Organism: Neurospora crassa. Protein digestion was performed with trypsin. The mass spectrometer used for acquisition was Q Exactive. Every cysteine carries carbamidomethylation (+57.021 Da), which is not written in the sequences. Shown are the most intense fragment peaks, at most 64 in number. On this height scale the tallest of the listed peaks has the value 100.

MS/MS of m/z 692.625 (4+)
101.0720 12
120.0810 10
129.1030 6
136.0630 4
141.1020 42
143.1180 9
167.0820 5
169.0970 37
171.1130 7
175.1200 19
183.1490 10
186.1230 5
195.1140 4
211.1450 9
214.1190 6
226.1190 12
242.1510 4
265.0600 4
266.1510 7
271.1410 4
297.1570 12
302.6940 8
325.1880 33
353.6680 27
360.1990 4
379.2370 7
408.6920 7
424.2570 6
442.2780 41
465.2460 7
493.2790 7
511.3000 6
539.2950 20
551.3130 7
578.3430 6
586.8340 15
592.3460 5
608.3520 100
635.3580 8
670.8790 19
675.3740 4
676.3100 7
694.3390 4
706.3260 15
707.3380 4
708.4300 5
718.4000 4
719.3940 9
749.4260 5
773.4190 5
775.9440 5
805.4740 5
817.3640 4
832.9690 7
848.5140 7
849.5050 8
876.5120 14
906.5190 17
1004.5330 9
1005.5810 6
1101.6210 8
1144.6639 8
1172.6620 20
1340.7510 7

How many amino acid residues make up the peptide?
It contains 26 residues.

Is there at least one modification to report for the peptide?
Yes; phosphorylation on S22.

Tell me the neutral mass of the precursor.
2766.471 Da [(m/z − 1.00728) × 4].

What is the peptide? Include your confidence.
{"APPPRFPLPQAPAPLNVGLQPS[Phospho]PAVR": "99%"}

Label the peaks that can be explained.
175.1200 (y1), 442.2780 (y4), 706.3260 (y6), 353.6680 (y6^2+), 169.0970 (b2), 266.1510 (b3), 876.5120 (b8), 1101.6210 (b10), 551.3130 (b10^2+), 1172.6620 (b11), 586.8340 (b11^2+), 635.3580 (b12^2+), 1340.7510 (b13), 670.8790 (b13^2+), 775.9440 (b15^2+), 832.9690 (b16^2+), 511.3000 (y5-98), 608.3520 (y6-98), 817.3640 (y7-17), 408.6920 (y7-18^2+), 849.5050 (y8-98), 906.5190 (y9-98), 1005.5810 (y10-98), 749.4260 (y15-98^2+), 141.1020 (a2), 848.5140 (a8), 1144.6639 (a11), 143.1180 (internal GL-28), 171.1130 (internal GL), 183.1490 (internal PL-28), 186.1230 (internal NV-28), 195.1140 (internal PP), 211.1450 (internal PL), 214.1190 (internal NV), 226.1190 (internal PQ), 242.1510 (internal LQ), 265.0600 (internal PS[Phospho]), 271.1410 (internal NVG), 297.1570 (internal PQA), 325.1880 (internal PLN), 379.2370 (internal PAPL), 424.2570 (internal PLNV), 465.2460 (internal PQAPA), 493.2790 (internal PAPLN), 592.3460 (internal PAPLNV), 101.0720 (imm. Q), 120.0810 (imm. F)